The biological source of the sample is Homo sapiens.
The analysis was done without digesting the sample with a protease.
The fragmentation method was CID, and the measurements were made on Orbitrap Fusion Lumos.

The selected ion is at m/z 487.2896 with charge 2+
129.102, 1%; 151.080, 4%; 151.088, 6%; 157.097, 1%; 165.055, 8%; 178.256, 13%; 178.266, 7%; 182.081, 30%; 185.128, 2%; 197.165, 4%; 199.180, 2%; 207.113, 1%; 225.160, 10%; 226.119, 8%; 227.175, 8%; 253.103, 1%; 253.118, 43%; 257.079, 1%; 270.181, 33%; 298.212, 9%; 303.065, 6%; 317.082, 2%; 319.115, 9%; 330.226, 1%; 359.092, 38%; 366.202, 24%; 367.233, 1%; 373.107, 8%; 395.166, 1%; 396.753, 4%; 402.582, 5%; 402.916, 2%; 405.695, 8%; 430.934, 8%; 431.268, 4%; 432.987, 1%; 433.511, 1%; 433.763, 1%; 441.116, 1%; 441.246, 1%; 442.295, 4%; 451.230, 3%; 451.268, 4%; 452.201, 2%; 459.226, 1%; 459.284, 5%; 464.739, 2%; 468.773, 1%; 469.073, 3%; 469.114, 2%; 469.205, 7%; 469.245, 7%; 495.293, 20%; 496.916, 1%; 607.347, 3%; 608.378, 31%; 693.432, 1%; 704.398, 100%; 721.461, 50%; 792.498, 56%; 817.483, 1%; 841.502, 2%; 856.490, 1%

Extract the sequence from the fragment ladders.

Charge 2+ and m/z 487.2896 put the neutral mass of the precursor at 972.565 Da.

Series: y; read from: C-terminus; start: water plus a proton (19.018):
y1 182.081: +163.063 = Y
y2 253.118: +71.037 = A
y3 366.202: +113.084 = L/I
y5 607.347: +241.145 = possibly L/I + Q
y6 704.398: +97.051 = P
y7 817.483: +113.085 = L/I
End of the y ladder to MH+: 156.09 = possibly R, or G + V

b ions: N-terminus first, starting mass one proton (1.007):
b(n) 157.097: +156.090 = possibly R, or G + V
b(n) 270.181: +113.084 = L/I
b(n) 367.233: +97.052 = P
b(n) 495.293: +128.060 = Q
b(n) 608.378: +113.085 = L/I
b(n) 721.461: +113.083 = L/I
b(n) 792.498: +71.037 = A
Last b -> MH+ - H2O (whole peptide): 163.06 = Y

Combined: <gap 156.090>LPQLLAY. These steps give only the mass of each gap. L stands for leucine or isoleucine, which have the same mass.

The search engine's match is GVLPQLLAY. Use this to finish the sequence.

The gap of 156.090 is GV, calculated 156.090.
The whole peptide comes to 972.564 Da, against 972.565 measured.

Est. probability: 99%
Peak assignments: y6 = 704.40, b8 = 792.50, b7 = 721.46, y2 = 253.12, b3 = 270.18, b6 = 608.38, y1 = 182.08, y3 = 366.20, b5 = 495.29, int LLA = 298.21, int PQ = 226.12, int LL = 227.18, y5 = 607.35, int LA = 185.13, int LL-CO = 199.18, b2 = 157.10, b4 = 367.23, y7 = 817.48, a2 = 129.10